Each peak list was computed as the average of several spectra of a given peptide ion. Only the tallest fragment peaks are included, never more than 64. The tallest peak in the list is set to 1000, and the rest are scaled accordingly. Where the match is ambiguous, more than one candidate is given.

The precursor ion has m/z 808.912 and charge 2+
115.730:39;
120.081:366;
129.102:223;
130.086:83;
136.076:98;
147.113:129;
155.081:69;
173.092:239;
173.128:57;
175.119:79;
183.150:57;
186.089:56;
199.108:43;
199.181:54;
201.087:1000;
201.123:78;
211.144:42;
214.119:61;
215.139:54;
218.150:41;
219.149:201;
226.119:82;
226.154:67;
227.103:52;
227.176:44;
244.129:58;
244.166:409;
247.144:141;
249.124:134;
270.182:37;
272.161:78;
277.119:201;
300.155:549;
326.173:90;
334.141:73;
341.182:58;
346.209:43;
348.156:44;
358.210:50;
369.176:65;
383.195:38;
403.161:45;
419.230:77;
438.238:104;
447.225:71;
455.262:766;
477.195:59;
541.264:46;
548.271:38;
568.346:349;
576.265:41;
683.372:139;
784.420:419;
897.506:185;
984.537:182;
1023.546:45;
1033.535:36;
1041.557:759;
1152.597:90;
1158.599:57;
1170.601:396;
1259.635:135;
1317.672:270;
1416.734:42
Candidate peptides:
1) AEVFEGSITDLPNPK [0.99]
Chemical formula: C72H113N17O25; Calculated monoisotopic mass: 1615.8094 Da; Share of listed intensity explained: 86%; Bond coverage: 13 of 14; Source protein: Dihydrolipoyl dehydrogenase (lpdA, P0A9P0); Residues: 456-470; Taxon: Escherichia coli
What each peak is:
120.081 → imm. F
129.102 → y1-H2O
130.086 → y1-NH3
147.113 → y1
173.092 → a2
173.128 → internal-SI-CO
183.150 → internal-LP-CO
201.087 → b2
201.123 → internal-SI
211.144 → internal-LP
215.139 → internal-IT
219.149 → internal-VF-CO
226.154 → y2-H2O
244.166 → y2
247.144 → internal-VF
249.124 → internal-FE-CO
272.161 → a3
277.119 → internal-FE
300.155 → b3
326.173 → internal-DLP
334.141 → internal-FEG
341.182 → y3-NH3
358.210 → y3
419.230 → a4
438.238 → y4-NH3
447.225 → b4
455.262 → y4
548.271 → a5
568.346 → y5
576.265 → b5
683.372 → y6
784.420 → y7
897.506 → y8
984.537 → y9
1023.546 → y10-H2O
1041.557 → y10
1152.597 → y11-H2O
1170.601 → y11
1317.672 → y12
1416.734 → y13

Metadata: Sample origin: Escherichia coli. MS2 fragmentation method: HCD.